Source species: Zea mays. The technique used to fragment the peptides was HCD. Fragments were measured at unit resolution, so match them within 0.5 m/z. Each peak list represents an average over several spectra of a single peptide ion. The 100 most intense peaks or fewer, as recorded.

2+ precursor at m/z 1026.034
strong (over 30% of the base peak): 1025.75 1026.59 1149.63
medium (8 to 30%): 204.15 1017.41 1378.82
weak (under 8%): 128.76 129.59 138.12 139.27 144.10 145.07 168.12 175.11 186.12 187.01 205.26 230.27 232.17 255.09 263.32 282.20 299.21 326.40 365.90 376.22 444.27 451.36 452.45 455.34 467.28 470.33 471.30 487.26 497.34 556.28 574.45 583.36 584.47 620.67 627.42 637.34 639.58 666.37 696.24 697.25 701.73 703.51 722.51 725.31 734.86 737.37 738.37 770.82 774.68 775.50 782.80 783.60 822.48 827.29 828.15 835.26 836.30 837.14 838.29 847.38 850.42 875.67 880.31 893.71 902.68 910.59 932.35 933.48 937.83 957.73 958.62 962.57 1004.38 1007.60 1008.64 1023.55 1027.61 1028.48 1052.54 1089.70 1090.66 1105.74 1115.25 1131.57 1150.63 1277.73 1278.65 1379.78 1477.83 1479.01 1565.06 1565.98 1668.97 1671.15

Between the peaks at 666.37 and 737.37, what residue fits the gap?
The two peaks differ by 71.00; this matches alanine (A), residue mass 71.04.

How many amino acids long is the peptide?
Number of residues: 20.

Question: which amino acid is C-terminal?
R, arginine.

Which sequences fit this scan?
{"STLGQSVTKPTTLASTSSER": 0.99}

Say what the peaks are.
{"1149.63": "y11", "1378.82": "y13", "1017.41": "prec-H2O++", "1150.63": "y11 13C", "1277.73": "y12", "1379.78": "y13 13C", "1565.06": "y15", "875.67": "y17++", "932.35": "y18++", "175.11": "y1", "737.37": "y7", "850.42": "y8", "1477.83": "y14", "470.33": "b5-NH3", "666.37": "y6", "574.45": "b6", "556.28": "b6-H2O", "1278.65": "y12 13C", "1052.54": "y10", "1565.98": "y15 13C", "1479.01": "y14 13C", "1131.57": "y11-H2O", "487.26": "b5", "902.68": "b9"}